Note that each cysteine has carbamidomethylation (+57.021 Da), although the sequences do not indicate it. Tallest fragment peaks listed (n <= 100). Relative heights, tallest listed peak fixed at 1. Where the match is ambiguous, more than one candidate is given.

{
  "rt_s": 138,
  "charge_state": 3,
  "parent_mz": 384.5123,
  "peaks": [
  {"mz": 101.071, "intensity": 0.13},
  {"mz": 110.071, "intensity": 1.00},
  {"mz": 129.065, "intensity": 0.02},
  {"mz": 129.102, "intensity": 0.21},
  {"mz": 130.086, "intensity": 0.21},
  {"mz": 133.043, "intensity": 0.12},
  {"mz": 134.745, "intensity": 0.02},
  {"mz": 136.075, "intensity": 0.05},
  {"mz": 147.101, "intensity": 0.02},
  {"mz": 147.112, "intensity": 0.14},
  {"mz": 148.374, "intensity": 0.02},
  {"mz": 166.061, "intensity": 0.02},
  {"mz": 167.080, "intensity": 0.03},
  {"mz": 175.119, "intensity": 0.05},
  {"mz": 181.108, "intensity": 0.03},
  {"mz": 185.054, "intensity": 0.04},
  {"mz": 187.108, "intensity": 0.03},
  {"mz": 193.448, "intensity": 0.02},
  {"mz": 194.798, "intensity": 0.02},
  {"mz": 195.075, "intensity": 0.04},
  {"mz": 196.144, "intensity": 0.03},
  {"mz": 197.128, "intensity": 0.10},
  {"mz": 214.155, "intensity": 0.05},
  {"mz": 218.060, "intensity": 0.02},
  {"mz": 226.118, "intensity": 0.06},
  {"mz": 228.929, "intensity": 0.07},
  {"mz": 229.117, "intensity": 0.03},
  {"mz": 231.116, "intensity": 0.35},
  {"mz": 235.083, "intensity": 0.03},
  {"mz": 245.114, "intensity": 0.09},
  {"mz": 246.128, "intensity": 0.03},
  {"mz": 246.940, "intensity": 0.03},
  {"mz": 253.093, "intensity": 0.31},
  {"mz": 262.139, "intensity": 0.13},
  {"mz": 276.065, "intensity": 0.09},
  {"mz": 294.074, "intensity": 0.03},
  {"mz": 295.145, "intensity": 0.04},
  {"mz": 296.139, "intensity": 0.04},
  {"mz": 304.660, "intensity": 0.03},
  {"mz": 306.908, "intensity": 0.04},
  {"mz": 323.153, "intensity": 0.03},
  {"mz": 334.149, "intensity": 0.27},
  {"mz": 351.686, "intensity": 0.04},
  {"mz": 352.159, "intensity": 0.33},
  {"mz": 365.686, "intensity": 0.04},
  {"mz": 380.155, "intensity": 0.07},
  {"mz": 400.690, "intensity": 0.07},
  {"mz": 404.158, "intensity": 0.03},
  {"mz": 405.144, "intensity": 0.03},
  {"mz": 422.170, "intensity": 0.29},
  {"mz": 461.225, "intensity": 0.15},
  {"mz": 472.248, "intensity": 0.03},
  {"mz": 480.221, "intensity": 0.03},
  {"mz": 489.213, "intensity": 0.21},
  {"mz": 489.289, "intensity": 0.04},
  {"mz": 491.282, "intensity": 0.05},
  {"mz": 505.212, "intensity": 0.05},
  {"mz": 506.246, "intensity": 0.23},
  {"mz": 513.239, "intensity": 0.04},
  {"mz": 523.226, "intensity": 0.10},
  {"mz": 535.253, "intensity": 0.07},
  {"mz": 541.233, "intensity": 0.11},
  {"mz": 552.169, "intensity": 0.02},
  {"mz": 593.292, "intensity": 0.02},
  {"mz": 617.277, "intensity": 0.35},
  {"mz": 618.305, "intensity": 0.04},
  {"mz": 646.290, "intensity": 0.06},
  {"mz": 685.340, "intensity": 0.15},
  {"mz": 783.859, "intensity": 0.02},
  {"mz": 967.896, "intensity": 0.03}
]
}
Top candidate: HDVHQICDK
Assignment confidence: very high
Modifications: only the fixed ones | Elemental formula: C47H74N16O16S | Monoisotopic mass: 1150.5189 Da | Mass error: -3.4 ppm | Explained intensity: 65% | Backbone bonds with an ion: 7 of 8
Ion assignments: 110.071 [immonium H], 617.277 [b5], 352.159 [b3], 253.093 [b2], 422.170 [y3], 334.149 [b3-H2O], 129.102 [y1-H2O], 489.213 [b4], 130.086 [y1-NH3], 461.225 [a4], 147.112 [y1], 262.139 [y2], 101.071 [immonium Q], 133.043 [immonium C(cam)], 276.065 [CD internal], 245.114 [b4(2+)], 535.253 [y4], 400.690 [y6(2+)], 646.290 [y5-NH3], 365.686 [b6(2+)], 405.144 [y3-NH3], 404.158 [y3-H2O], 235.083 [b2-H2O], 323.153 [y5-H2O(2+)], 480.221 [DVHQ internal]

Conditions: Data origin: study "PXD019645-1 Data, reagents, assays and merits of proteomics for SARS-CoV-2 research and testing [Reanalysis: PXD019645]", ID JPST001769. The data also served to build spectral libraries for DIA and PRM assays of SARS-CoV-2 proteins. The peptides result from digestion with trypsin. Acquisition was done on Orbitrap Fusion Lumos.